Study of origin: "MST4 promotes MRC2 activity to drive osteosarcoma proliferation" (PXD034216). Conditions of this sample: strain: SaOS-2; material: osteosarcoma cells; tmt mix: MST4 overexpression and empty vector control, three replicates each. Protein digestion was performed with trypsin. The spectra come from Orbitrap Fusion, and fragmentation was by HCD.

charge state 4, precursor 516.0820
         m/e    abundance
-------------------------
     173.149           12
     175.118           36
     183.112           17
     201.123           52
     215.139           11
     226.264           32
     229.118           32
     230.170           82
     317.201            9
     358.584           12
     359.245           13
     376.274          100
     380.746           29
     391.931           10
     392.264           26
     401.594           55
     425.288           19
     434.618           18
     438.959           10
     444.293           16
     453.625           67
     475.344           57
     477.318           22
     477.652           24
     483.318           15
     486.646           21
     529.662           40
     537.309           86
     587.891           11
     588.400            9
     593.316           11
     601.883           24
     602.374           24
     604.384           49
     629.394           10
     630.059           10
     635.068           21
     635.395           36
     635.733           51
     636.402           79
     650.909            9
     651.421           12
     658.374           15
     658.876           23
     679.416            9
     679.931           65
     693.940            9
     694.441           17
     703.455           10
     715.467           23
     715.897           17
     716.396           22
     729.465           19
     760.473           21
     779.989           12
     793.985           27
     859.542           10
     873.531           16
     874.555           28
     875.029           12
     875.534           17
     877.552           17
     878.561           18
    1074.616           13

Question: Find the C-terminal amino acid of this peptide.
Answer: The residue is lysine (K).

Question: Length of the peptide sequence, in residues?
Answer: A total of 10 residues.

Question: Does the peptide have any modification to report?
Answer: Yes, modified as follows: a TMT 6/10/11-plex tag on the N-terminus, a TMT 6/10/11-plex tag on K1, a TMT 6/10/11-plex tag on K2 and a TMT 6/10/11-plex tag on K10.

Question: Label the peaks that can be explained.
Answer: y1 +K[TMT6plex] at 376.274, y2 +V at 475.344, y3 +E at 604.384, y4 +V at 703.455, y5 +G at 760.473, y5++ at 380.746, y6 +V at 859.542, b3+++ +[TMT6plex]-K[TMT6plex]K[TMT6plex]E at 358.584, b4++ +E at 601.883, b4+++ at 401.594, b5++ +V at 651.421, b5+++ at 434.618, b6++ +G at 679.931, b6+++ at 453.625, b7++ +V at 729.465, b7+++ at 486.646, b8++ +E at 793.985, b8+++ at 529.662, y1-NH3 at 359.245, tag ion at 230.170

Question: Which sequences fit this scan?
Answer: [TMT6plex]-K[TMT6plex]K[TMT6plex]EEVGVEVK[TMT6plex] (almost certain, 99%)

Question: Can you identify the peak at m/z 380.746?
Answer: At m/z 380.746 the ion is y5++, which denotes the last 5 residues (GVEVK), charge 2+.

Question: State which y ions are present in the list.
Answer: y1, y2, y3, y4, y5 and y6.